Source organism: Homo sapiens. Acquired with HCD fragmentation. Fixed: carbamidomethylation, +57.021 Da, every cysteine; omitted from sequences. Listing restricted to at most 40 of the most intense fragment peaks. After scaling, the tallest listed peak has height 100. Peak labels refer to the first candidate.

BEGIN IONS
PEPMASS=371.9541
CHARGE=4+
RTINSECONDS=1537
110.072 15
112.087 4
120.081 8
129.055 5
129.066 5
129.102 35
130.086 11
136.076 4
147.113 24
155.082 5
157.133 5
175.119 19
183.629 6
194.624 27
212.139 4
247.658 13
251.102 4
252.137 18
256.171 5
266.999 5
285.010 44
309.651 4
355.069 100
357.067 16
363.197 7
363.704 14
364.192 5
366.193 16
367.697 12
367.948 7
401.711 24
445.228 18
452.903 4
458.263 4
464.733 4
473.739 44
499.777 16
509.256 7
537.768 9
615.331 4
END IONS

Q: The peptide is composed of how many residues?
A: Its length is 15 residues.

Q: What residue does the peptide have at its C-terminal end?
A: R = arginine.

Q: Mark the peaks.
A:
- 175.119: y1
- 194.624: y3^2
- 130.086: y3^3
- 252.137: y4^2
- 309.651: y5^2
- 366.193: y6^2
- 401.711: y7^2
- 445.228: y8^2
- 473.739: y9^2
- 509.256: y10^2
- 537.768: y11^2
- 452.903: y14^3
- 129.102: b2^2
- 464.733: y9-18^2
- 367.697: parent-17^4
- 129.066: GA internal
- 155.082: GP internal
- 112.087: Imm-R-17
- 367.948: parent-17^4+i

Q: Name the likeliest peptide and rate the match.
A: KKGPGAGSALDDGRR
Chance of being right: 0.99